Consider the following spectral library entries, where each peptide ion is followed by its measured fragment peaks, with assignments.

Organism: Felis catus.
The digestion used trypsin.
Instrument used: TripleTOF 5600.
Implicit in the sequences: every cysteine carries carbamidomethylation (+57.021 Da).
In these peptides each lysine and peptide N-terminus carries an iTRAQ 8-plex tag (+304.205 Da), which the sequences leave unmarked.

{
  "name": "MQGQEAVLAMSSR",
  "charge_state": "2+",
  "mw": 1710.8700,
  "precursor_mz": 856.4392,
  "ms2": [[139.09,19],[141.10,29],[143.11,60],[145.11,48],[147.11,26],[149.12,19],[175.12,48,"y1"],[201.19,49],[203.18,21],[205.19,27],[219.19,41],[304.23,20],[305.21,53,"whole tag"],[349.19,22],[384.19,23],[408.25,18,"a1"],[418.29,62],[436.25,98,"b1"],[480.23,21,"y4"],[532.34,41],[536.32,17,"a2"],[564.31,34,"b2"],[664.33,24],[664.35,27,"y6"],[834.44,55,"y8"],[847.92,21,"precursor-17^2"],[852.29,49],[878.43,30,"b5"],[949.47,43,"b6"],[963.49,18,"y9"],[1048.53,23,"b7"],[1048.55,21],[1068.34,20],[1068.38,29],[1148.55,61],[1148.58,56,"y11"],[1148.62,23],[1149.53,25],[1181.45,19],[1260.61,20],[1276.59,18],[1276.63,57,"y12"],[1276.67,25],[1277.65,52],[1278.59,22],[1295.40,18],[1295.48,99],[1296.46,33],[1407.66,283],[1407.71,24],[1407.75,23],[1408.50,25],[1408.53,27],[1408.58,135],[1408.69,82],[1409.56,29],[1410.54,18],[1492.73,18],[1493.71,22],[1494.55,21],[1693.85,22],[1694.88,38],[1695.77,26],[1711.88,1000,"precursor"]]
}
Estimated confidence: almost certain, 99%

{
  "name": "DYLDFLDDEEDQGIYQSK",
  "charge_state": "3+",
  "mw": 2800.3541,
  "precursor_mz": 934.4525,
  "ms2": [[136.08,323,"imm(Y)"],[139.09,76],[141.09,69],[143.10,121],[143.11,76],[143.11,105],[145.10,237],[149.12,68],[175.12,182],[181.10,73],[186.09,82,"QG internal"],[201.18,425],[203.18,130],[205.19,121],[219.19,241],[221.19,72],[223.20,77],[226.12,73],[241.08,76],[244.09,108,"DQ internal"],[245.08,91,"DE internal"],[259.10,69],[292.13,76],[301.12,70,"DQG internal"],[305.21,149,"whole tag"],[374.12,68],[376.25,225],[418.30,128],[420.24,662,"b1"],[451.32,319,"y1"],[538.35,653,"y2"],[555.32,113,"a2"],[583.28,173],[583.31,288,"b2"],[604.34,81],[605.37,77],[649.38,177,"y3-17"],[666.41,98,"y3"],[696.38,307,"b3"],[729.47,94],[776.42,147],[776.46,90],[811.41,1000,"b4"],[812.43,111],[812.45,91,"y4-17"],[829.44,170],[829.46,293],[829.48,382,"y4"],[829.50,119],[930.49,67],[958.48,507,"b5"],[959.46,105],[999.55,93],[999.58,125,"y6"],[1071.55,124],[1071.57,192,"b6"],[1186.57,111],[1186.61,142,"b7"],[1263.63,78],[1301.61,127,"b8"],[1301.65,136],[1430.68,102,"b9"],[1452.72,122],[1867.98,241]]
}
Estimated confidence: almost certain, 99%